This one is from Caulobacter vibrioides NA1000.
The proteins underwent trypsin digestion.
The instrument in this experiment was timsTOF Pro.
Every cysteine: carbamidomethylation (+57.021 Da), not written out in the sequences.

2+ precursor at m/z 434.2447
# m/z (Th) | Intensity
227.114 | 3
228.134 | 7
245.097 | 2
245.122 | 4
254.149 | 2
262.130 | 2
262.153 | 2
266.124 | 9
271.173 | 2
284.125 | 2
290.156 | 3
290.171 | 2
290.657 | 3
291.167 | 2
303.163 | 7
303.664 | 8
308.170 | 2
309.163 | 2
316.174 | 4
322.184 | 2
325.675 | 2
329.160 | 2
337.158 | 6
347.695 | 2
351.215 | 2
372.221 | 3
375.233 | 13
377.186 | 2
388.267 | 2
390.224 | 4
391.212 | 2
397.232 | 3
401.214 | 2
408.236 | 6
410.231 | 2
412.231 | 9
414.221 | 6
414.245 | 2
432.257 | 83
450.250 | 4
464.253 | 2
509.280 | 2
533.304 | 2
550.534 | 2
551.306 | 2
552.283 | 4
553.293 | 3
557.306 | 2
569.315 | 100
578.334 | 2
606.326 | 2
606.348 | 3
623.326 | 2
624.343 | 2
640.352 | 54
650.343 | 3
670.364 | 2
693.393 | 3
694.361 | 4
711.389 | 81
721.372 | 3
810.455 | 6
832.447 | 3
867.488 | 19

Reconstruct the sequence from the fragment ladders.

Taking the precursor at m/z 434.2447 with its charge of 2+, we get a neutral mass of 866.475 Da.

y series, C-terminal end first, starting from the mass of water plus a proton (19.018):
y2 262.153: +243.135 = a gap consistent with D + K, or R + S
y3 375.233: +113.080 = L/I
y4 432.257: +57.024 = G
y5 569.315: +137.058 = H
y6 640.352: +71.037 = A
y7 711.389: +71.037 = A
y8 810.455: +99.066 = V
MH+ minus the last y ion: 57.03 = G

b fragments, read from the N-terminus, starting with one proton (1.007):
b(n) 228.134: +227.127 = a gap consistent with A + R, or L/I + N, or Q + V
b(n) 606.326: +378.192 = an unassigned stretch
Mass difference, last b ion to MH+ minus H2O: 243.15 = a gap consistent with R + S

These steps get as far as GVAAHGL(243.135 Da), leaving the gaps open. Mass does not tell L from I, so L stands for either.

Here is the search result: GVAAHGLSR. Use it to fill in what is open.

243.135 Da is SR, whose residues add up to 243.133.
Peptide mass: 866.472 Da (calculated).

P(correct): 0.99
Peak annotations: 228.134 is b3; 245.122 is y2-17; 262.153 is y2; 266.124 is int AHG; 308.170 is int HGL; 375.233 is y3; 414.245 is y4-18; 432.257 is y4; 551.306 is y5-18; 552.283 is y5-17; 569.315 is y5; 606.326 is b7; 623.326 is y6-17; 640.352 is y6; 694.361 is y7-17; 711.389 is y7; 810.455 is y8